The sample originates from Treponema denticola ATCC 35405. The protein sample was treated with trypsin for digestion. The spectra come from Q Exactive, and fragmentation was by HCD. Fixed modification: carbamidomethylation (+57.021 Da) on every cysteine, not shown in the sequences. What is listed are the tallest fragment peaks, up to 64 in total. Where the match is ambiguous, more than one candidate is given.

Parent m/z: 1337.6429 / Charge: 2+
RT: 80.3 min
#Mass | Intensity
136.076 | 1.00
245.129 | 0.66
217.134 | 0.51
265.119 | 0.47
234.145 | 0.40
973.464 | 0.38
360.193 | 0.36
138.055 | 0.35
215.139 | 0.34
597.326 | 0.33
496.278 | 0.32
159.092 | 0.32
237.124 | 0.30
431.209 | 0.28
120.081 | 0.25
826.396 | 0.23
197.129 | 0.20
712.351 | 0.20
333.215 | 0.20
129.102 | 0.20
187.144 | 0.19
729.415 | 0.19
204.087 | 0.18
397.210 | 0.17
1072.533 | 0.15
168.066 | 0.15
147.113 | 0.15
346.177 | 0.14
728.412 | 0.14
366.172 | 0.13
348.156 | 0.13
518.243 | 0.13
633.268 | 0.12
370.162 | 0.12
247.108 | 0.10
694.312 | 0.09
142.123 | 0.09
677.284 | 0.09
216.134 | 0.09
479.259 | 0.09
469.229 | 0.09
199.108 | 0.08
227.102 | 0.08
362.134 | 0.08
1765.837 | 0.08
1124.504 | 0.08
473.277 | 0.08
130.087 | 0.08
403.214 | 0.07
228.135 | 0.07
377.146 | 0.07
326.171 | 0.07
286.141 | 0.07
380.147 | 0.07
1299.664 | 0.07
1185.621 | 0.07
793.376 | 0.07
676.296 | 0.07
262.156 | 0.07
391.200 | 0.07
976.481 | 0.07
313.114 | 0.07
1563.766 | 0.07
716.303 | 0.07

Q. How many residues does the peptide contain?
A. The peptide has 22 residues.

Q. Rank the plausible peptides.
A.
1. ITYTPFWSDTYNLVFNDTYVSK	confident, 99%

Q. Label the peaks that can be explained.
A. 147.11 -> y1, 234.15 -> y2, 333.22 -> y3, 496.28 -> y4, 597.33 -> y5, 712.35 -> y6, 826.40 -> y7, 973.46 -> y8, 1072.53 -> y9, 1185.62 -> y10, 1299.66 -> y11, 1563.77 -> y13, 1765.84 -> y15, 215.14 -> b2, 129.10 -> y1-H2O, 130.09 -> y1-NH3, 216.13 -> y2-H2O, 197.13 -> b2-H2O, 360.19 -> b3-H2O, 187.14 -> a2, 199.11 -> internal TP, 217.13 -> internal PF-CO, 228.14 -> internal NL, 237.12 -> internal TY-CO, 245.13 -> internal PF, 247.11 -> internal TY-H2O, 265.12 -> internal TY, 346.18 -> internal TPF, 362.13 -> internal DTY-H2O, 377.15 -> internal FND, 380.15 -> internal DTY, 391.20 -> internal YNL, 431.21 -> internal PFW, 518.24 -> internal PFWS, 633.27 -> internal PFWSD, 120.08 -> immonium F, 136.08 -> immonium Y, 159.09 -> immonium W

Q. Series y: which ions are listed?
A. y1, y2, y3, y4, y5, y6, y7, y8, y9, y10, y11, y13 and y15.